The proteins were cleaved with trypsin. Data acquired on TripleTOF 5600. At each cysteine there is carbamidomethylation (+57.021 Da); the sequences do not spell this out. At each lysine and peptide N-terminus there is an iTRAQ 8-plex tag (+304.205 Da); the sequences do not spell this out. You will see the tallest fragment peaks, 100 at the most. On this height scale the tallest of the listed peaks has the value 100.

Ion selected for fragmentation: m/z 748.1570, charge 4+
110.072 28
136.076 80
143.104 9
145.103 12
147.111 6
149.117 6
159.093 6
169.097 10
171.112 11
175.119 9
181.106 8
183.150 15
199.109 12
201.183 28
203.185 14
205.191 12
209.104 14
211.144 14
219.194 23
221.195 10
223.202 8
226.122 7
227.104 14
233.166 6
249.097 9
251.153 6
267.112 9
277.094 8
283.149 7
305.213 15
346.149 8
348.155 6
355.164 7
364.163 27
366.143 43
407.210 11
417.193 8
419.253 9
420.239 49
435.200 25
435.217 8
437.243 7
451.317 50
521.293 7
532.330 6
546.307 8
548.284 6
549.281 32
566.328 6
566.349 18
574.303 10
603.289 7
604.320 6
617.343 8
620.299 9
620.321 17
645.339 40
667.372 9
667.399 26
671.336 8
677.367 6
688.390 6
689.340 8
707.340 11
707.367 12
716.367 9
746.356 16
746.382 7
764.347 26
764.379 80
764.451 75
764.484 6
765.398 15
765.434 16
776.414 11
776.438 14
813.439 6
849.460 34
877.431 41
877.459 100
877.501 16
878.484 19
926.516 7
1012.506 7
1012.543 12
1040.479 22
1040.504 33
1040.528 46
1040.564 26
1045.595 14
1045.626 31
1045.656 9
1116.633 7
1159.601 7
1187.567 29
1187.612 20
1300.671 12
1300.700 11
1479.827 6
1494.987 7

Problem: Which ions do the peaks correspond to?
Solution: [(877.459, "b6"), (136.076, "Imm-Y"), (764.379, "b5"), (764.451, "y4"), (451.317, "y1"), (420.239, "b1"), (1040.528, "b7"), (645.339, "internal-PLPEHA"), (849.460, "a6"), (549.281, "b2"), (1045.626, "y7"), (1187.567, "b8"), (110.072, "Imm-H"), (364.163, "internal-PEH"), (667.399, "y3"), (435.200, "internal-PEHA"), (566.349, "y2"), (620.321, "b3"), (746.356, "b5-H2O"), (305.213, "intact tag"), (183.150, "internal-LP-CO"), (209.104, "internal-HA"), (227.104, "internal-PE"), (211.144, "internal-LP"), (1012.543, "b16-H2O(2+)"), (199.109, "internal-PT"), (1300.671, "b9"), (171.112, "internal-GL"), (707.340, "b4"), (574.303, "internal-PLPEH"), (169.097, "internal-AP"), (689.340, "b4-H2O"), (521.293, "a2"), (603.289, "internal-PEHAPA"), (437.243, "internal-PLPE"), (1159.601, "a8"), (1479.827, "y11")]

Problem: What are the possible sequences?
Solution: DEASGLYFLPLPEHAPAIPTDK
Reliability: very strong, 99%

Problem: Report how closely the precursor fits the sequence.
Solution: Taking 748.1587 as the calculated m/z, the error equals -2.3 ppm.

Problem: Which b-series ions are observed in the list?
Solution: b1, b2, b3, b4, b5, b6, b7, b8 and b9.

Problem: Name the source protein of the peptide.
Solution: Epiplakin 1 (EPPK1, A0ABI7VST6), residues 1109 to 1130.